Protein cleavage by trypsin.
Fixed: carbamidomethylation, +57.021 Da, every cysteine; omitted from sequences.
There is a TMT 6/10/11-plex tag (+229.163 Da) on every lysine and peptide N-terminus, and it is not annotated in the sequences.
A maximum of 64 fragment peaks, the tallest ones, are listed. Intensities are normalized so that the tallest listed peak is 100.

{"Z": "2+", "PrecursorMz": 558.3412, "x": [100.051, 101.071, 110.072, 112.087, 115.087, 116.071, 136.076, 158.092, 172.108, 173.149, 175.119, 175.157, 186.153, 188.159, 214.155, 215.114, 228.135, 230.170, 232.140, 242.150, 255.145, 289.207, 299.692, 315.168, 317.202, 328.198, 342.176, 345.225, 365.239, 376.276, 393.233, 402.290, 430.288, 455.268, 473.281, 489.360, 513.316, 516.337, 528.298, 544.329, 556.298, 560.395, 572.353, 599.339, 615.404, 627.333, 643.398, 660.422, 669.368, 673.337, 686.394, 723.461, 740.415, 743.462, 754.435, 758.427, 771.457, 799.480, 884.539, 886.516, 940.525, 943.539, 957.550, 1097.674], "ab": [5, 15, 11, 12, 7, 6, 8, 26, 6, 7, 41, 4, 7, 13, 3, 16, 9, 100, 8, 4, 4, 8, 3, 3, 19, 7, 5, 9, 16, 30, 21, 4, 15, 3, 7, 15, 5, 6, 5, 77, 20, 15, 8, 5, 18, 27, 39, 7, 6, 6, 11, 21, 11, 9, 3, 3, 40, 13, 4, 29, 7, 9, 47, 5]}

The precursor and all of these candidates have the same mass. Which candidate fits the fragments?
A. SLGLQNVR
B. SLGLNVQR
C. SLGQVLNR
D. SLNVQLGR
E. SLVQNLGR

Pick D, SLNVQLGR. Matched fragment ions of the b and y series: 5 for A, 5 for B, 5 for C, 13 for D and 9 for E.

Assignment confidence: very high, 99%
Ion assignments: tag ion at 230.170 | b3 at 544.329 | y1 at 175.119 | b5 at 771.457 | b4 at 643.398 | y1-NH3 at 158.092 | b1 at 317.202 | a4 at 615.404 | y2-NH3 at 215.114 | b2 at 430.288 | imm. Q at 101.071 | y7 at 799.480 | imm. R-NH3 at 112.087 | y6 at 686.394 | y3 at 345.225 | a5 at 743.462 | y2 at 232.140 | a1 at 289.207 | y5 at 572.353 | y3-NH3 at 328.198 | y4 at 473.281 | y6-NH3 at 669.368 | a3 at 516.337 | internal NVQ at 342.176 | a2 at 402.290 | b6 at 884.539 | b5-NH3 at 754.435